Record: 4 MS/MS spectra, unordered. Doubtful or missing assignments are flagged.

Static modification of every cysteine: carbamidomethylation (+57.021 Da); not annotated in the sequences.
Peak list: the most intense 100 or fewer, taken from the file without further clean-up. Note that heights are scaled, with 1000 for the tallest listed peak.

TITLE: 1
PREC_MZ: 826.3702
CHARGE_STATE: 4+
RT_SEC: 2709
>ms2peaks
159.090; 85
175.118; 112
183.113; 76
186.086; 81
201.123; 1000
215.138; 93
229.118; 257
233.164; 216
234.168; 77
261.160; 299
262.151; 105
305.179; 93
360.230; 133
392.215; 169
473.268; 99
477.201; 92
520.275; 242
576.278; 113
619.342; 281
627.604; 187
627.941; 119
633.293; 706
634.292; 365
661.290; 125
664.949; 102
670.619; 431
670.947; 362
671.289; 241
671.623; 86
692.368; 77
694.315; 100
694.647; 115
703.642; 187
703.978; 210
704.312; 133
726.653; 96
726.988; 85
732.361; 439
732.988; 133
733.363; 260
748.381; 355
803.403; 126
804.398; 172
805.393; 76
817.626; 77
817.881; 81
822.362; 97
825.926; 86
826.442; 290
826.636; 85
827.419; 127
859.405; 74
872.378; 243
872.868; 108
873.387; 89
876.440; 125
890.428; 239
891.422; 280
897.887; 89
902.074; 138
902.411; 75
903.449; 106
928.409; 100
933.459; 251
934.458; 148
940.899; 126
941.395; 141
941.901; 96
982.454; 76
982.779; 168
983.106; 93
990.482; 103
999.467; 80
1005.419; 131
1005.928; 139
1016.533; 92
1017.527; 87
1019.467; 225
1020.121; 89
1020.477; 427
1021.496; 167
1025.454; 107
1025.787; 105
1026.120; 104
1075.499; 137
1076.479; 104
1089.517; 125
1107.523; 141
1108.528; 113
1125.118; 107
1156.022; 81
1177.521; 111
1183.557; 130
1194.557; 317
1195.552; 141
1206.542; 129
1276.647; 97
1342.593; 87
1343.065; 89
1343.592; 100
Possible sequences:
- DIENQYETQITQIEHEVSSSGQEVQSSAK + a calcium ion in place of two protons (+37.947 Da) (site open): 0.40
- other: 0.60
Peaks accounted for: 305.179 = y3 +SAK | 392.215 = y4 +S | 520.275 = y5 +Q | 619.342 = y6 +V | 748.381 = y7 +E | 876.440 = y8 +Q | 933.459 = y9 +G | 1107.523 = y11 +SS | 1194.557 = y12 +S | 1025.454 = y27+++ | 229.118 = b2 +DI | 940.899 = b15++ | 1005.419 = b16++ +E | 859.405 = y8-NH3 | 1089.517 = y11-H2O | 1177.521 = y12-NH3 | 201.123 = a2 | 934.458 = y9 isotope | 941.395 = b15++ isotope | 941.901 = b15++ 2nd isotope | 1005.928 = b16++ isotope | 1025.787 = y27+++ isotope | 1026.120 = y27+++ 2nd isotope | 1108.528 = y11 isotope | 1195.552 = y12 isotope

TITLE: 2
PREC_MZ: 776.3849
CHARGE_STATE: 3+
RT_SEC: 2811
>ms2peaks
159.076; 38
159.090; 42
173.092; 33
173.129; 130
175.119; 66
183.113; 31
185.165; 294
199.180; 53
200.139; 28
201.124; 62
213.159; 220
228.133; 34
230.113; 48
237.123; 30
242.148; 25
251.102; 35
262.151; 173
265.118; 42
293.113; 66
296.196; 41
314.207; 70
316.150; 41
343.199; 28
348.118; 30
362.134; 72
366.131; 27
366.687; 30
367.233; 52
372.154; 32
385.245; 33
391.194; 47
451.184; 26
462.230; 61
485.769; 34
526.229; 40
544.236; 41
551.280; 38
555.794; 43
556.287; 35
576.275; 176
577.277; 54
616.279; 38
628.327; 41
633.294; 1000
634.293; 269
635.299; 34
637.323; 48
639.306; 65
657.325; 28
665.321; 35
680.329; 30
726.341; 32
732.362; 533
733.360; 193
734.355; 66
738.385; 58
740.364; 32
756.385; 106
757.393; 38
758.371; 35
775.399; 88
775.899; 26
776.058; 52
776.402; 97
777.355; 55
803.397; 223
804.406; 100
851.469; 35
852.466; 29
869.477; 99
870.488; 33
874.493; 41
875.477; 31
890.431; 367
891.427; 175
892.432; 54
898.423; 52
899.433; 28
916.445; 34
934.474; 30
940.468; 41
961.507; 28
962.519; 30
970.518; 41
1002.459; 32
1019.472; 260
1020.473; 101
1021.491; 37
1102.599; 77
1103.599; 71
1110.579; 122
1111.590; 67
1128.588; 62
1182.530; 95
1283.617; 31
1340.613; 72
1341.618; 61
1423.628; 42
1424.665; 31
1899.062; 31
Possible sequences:
- AVGQFTVTANM[+15.9949]RGSSAEEVAER picked at isotope +1: 0.20
- SLSLSLDSLLDYSDKDIAESR: 0.10
- other: 0.70
The fragments do not clearly separate these candidates.
Peaks accounted for, assuming the first: 175.119 = y1 +R | 732.362 = y6 | 366.687 = y6++ | 803.397 = y7 +A | 890.431 = y8 +S | 726.341 = y13++ | 228.133 = b3 +AVG | 875.477 = b9 | 200.139 = a3 | 733.360 = y6 isotope | 804.406 = y7 isotope | 891.427 = y8 isotope | 892.432 = y8 2nd isotope

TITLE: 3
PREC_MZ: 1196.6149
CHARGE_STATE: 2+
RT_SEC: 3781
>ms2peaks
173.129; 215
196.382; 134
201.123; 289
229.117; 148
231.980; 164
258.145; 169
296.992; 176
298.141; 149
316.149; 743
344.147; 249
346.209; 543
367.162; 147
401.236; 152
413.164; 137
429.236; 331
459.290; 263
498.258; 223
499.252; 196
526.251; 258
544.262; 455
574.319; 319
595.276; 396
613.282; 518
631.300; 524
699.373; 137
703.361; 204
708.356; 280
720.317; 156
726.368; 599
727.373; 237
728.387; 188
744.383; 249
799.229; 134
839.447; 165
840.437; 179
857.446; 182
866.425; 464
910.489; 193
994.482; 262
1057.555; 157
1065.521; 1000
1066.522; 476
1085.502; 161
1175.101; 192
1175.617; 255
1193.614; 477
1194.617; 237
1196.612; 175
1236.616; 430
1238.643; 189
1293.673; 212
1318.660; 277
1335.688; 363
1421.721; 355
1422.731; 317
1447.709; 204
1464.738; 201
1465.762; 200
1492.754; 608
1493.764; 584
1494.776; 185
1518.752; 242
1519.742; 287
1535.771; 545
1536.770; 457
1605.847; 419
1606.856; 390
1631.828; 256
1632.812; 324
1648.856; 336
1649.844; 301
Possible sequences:
- SLDLDSIIAEVK[+43.0058]AQYEDIAQK: 0.90
Elemental formula: C104H170N26O38
Monoisotopic mass: 2391.2169 Da
Peaks accounted for: 346.209 = y3 +AQK | 459.290 = y4 +I | 574.319 = y5 +D | 703.361 = y6 +E | 866.425 = y7 +Y | 994.482 = y8 +Q | 1065.521 = y9 +A | 1236.616 = y10 +K[+43.0058] | 1335.688 = y11 +V | 1464.738 = y12 +E | 1535.771 = y13 +A | 1648.856 = y14 +I | 201.123 = b2 +SL | 316.149 = b3 +D | 429.236 = b4 +L | 544.262 = b5 +D | 631.300 = b6 +S | 744.383 = b7 +I | 1057.555 = b10 +IAE | 258.145 = y2-NH3 | 1318.660 = y11-NH3 | 1447.709 = y12-NH3 | 1518.752 = y13-NH3 | 1631.828 = y14-NH3 | 298.141 = b3-H2O | 526.251 = b5-H2O | 613.282 = b6-H2O | 726.368 = b7-H2O | 839.447 = b8-H2O | 910.489 = b9-H2O | 173.129 = a2 | 401.236 = a4 | 1196.612 = precursor++ | 229.117 = int LD | 344.147 = int DLD | 727.373 = b7-H2O isotope | 1066.522 = y9 isotope | 1536.770 = y13 isotope

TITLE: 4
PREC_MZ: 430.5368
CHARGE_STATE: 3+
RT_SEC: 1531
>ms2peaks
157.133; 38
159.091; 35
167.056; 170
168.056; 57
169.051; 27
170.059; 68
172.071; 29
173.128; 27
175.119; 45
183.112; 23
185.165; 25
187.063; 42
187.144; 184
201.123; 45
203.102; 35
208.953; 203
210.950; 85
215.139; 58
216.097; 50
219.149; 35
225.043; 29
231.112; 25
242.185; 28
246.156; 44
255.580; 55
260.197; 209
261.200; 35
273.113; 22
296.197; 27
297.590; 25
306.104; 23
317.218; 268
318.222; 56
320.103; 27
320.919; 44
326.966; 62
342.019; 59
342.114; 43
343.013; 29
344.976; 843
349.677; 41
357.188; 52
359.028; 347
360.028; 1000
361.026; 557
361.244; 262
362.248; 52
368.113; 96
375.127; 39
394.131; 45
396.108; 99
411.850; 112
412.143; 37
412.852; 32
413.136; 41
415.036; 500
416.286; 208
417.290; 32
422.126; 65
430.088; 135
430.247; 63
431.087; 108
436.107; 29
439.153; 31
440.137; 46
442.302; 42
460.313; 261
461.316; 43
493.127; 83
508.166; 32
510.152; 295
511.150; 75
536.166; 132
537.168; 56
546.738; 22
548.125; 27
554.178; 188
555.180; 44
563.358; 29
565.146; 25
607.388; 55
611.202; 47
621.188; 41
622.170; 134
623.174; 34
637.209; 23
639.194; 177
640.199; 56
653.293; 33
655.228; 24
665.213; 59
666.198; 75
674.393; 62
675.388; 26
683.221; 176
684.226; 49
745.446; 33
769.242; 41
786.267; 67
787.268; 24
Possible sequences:
- TNAENEFVTIK and an aluminium ion in place of three protons (+23.958 Da), position not fixed by the fragments: 0.90
Peaks accounted for: 260.197 = y2 +IK | 361.244 = y3 +T | 460.313 = y4 +V | 216.097 = b2 +TN | 440.137 = b4 +AE[+23.9581] | 554.178 = b5 +N | 683.221 = b6 +E | 242.185 = y2-H2O | 442.302 = y4-H2O | 422.126 = b4-H2O | 536.166 = b5-H2O | 665.213 = b6-H2O | 666.198 = b6-NH3 | 412.143 = a4 | 655.228 = a6 | 261.200 = y2 isotope | 362.248 = y3 isotope | 461.316 = y4 isotope | 537.168 = b5-H2O isotope | 555.180 = b5 isotope | 684.226 = b6 isotope

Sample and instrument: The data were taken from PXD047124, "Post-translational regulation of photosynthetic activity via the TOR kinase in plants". This sample is of Nicotiana benthamiana origin. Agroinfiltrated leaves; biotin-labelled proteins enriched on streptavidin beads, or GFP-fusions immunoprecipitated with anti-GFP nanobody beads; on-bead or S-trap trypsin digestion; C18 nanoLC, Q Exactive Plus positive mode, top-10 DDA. Protease: trypsin. Ions fragmented via HCD.